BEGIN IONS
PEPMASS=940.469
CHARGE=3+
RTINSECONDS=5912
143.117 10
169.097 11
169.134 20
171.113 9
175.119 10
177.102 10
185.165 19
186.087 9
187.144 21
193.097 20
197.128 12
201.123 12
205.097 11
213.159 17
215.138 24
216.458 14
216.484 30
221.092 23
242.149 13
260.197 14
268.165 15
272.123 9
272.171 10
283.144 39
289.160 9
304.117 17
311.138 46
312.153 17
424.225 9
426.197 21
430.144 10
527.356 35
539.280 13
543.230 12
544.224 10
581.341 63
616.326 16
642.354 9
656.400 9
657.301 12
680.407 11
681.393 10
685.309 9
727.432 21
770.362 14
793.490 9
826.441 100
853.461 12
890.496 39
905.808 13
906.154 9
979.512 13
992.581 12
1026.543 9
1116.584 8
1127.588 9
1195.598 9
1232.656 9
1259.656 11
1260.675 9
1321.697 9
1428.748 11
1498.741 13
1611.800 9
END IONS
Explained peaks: 581.341 is y5, 311.138 is b2, 283.144 is a2, 260.197 is y2, 242.149 is int GAL, 1498.741 is y13, 992.581 is y9, 680.407 is y6, 793.490 is y7, 424.225 is b3, 1321.697 is y12-NH3
Suggested sequence: FYIQGGDWGALIC(+57.02)TNMAQLVPSHIK
Match confidence: 90%
PTMs: carbamidomethylation on C13
Formula: C128H195N33O35S2
Monoisotopic mass: 2818.3935 Da
Cleavages seen: 8 of 24
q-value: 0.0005
Residues the ladder does not order: F1-Y2, Q4-I12, C13-M16, A17-Q18, P21-H23, I24-K25

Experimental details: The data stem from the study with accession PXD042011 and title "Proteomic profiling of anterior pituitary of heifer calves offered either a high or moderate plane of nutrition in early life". Species: Bos taurus. Recorded for this sample: material: anterior pituitary; treatment: high plane of nutrition; time: 21 weeks of age. Protease: trypsin. Acquired on Q Exactive HF with HCD.